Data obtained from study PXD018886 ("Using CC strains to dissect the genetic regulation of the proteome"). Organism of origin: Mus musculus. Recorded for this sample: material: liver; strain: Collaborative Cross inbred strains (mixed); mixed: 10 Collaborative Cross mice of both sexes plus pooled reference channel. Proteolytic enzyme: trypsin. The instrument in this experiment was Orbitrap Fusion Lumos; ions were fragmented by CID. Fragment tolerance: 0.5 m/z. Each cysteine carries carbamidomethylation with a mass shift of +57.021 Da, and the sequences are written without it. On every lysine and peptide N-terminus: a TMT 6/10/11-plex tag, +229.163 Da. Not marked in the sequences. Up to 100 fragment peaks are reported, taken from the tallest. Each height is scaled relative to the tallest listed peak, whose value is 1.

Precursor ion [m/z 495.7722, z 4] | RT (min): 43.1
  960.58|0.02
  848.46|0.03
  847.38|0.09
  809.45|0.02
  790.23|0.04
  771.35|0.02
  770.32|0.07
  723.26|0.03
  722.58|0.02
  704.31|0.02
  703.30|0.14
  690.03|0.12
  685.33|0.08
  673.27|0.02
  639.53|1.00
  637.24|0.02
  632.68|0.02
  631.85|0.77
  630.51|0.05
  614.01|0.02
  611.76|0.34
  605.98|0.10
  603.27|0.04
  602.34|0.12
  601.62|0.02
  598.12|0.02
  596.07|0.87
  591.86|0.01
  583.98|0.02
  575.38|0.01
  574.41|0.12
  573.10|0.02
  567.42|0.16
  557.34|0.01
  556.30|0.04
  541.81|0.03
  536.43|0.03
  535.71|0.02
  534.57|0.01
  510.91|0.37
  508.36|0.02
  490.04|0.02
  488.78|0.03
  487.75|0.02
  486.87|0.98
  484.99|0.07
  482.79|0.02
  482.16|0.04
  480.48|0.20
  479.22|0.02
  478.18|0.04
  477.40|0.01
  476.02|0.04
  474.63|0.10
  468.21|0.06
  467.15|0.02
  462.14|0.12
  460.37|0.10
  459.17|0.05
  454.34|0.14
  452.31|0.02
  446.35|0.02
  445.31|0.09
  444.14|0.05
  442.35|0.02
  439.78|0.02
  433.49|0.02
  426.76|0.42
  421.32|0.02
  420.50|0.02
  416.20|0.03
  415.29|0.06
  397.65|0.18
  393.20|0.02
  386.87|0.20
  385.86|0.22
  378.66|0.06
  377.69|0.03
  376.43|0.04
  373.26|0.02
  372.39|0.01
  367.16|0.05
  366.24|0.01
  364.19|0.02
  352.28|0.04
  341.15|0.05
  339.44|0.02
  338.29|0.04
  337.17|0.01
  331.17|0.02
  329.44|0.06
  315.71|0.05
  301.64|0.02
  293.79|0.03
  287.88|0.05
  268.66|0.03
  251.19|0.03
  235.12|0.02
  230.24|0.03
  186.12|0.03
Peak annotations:
770.32 → y4
385.86 → y4++
510.91 → y6++
567.42 → y7++
596.07 → y8++
397.65 → y8+++
639.53 → y9++
426.76 → y9+++
690.03 → y10++
460.37 → y10+++
602.34 → b2
703.30 → b3
790.23 → b4
847.38 → b5
480.48 → b6++
605.98 → b8++
685.33 → b3-H2O
574.41 → a2
454.34 → y5++ or y10-H2O+++
603.27 → b2 M+1
704.31 → b3 M+1
771.35 → y4 M+1
848.46 → b5 M+1
Ranked matches:
  WWTSGILHPHCK - 99%
Formula: C87[13C]8H140N22[15N]2O20S; Calculated mass: 1979.0606 Da; Mass error: -0.4 ppm; Bonds covered: 6 of 11; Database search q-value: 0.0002; Protein: Acyl-Coenzyme A dehydrogenase family, member 12 (Acad12, D3Z7X0); Position in protein: 316-327; Species: Mus musculus